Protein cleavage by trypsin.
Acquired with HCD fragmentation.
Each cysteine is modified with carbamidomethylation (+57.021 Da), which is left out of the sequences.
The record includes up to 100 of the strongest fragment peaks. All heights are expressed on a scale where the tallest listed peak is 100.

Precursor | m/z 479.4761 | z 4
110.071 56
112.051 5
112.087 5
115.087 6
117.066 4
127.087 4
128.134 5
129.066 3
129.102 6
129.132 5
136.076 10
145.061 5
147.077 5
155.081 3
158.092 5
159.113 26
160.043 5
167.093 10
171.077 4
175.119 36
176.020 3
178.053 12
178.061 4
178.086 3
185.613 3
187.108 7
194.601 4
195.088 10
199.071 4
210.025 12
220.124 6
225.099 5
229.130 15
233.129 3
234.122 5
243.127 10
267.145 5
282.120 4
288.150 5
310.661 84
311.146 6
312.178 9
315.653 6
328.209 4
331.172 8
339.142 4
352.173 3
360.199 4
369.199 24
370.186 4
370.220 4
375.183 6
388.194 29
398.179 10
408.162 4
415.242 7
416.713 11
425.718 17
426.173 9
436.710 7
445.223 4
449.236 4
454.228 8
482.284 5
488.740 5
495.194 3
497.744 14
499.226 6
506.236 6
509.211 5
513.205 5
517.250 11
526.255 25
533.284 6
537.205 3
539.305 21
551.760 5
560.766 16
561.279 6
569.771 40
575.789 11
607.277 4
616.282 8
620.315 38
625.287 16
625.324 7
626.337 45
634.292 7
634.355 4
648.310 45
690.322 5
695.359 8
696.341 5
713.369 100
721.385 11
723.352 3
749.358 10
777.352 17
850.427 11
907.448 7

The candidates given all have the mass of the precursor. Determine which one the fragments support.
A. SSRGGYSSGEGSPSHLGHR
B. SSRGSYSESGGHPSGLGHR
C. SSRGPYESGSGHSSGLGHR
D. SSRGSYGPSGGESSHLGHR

Choice C, SSRGPYESGSGHSSGLGHR.

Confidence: 99%
Fragment annotation:
175.119 → y_1
312.178 → y_2
369.199 → y_3
482.284 → y_4
539.305 → y_5
626.337 → y_6
713.369 → y_7
850.427 → y_8
425.718 → y_8²⁺
907.448 → y_9
454.228 → y_9²⁺
497.744 → y_10²⁺
526.255 → y_11²⁺
569.771 → y_12²⁺
634.292 → y_13²⁺
331.172 → b_3
388.194 → b_4
194.601 → b_4²⁺
243.127 → b_5²⁺
648.310 → b_6
777.352 → b_7
158.092 → y_1-NH3
352.173 → y_3-NH3
695.359 → y_7-H2O
696.341 → y_7-NH3
416.713 → y_8-H2O²⁺
445.223 → y_9-H2O²⁺
488.740 → y_10-H2O²⁺
517.250 → y_11-H2O²⁺
560.766 → y_12-H2O²⁺
625.287 → y_13-H2O²⁺
370.186 → b_4-H2O
234.122 → b_5-H2O²⁺
315.653 → b_6-H2O²⁺
147.077 → a_2
360.199 → a_4
620.315 → a_6
749.358 → a_7
117.066 → int SG-CO
127.087 → int GP-CO
145.061 → int SG
155.081 → int GP
167.093 → int GH-CO
195.088 → int GH
225.099 → int HS
282.120 → int SGH
339.142 → int GSGH
110.071 → H immonium
112.087 → R-NH3 immonium
136.076 → Y immonium